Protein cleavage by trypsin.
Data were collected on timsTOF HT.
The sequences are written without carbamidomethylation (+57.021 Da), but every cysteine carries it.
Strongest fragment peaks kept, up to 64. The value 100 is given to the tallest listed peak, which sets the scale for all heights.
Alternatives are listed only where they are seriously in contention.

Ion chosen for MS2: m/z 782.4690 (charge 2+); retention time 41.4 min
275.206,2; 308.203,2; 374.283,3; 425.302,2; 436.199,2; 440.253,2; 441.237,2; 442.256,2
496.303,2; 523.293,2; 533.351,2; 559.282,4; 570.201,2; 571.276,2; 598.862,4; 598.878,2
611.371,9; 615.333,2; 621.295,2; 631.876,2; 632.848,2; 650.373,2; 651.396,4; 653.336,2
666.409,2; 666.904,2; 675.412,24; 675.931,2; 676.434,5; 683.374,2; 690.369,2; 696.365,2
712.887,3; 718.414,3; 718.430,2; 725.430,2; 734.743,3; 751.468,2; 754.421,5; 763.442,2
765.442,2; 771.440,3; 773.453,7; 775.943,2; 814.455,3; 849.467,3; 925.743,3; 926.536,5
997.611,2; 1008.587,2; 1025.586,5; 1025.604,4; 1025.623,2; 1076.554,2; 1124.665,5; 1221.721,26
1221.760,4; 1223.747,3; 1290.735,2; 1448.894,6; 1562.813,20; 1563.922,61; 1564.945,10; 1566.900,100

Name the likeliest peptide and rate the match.
1. DVKPVVLYEFVKK [99%]

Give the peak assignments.
y2 = 275.21, y3 = 374.28, y7 = 926.54, y8 = 1025.60, y9 = 1124.67, y10 = 1221.72, y10(2+) = 611.37, y11(2+) = 675.41, y12 = 1448.89, b4 = 440.25, b7 = 751.47, y8-NH3 = 1008.59, y11-H2O(2+) = 666.41, y11-NH3(2+) = 666.90, b9-H2O = 1025.59, precursor-H2O(2+) = 773.45, precursor = 1563.92

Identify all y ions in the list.
y2, y3, y7, y8, y9, y10, y11 and y12.

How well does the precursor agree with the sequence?
We calculate m/z 782.4609, so the error is +10.4 ppm.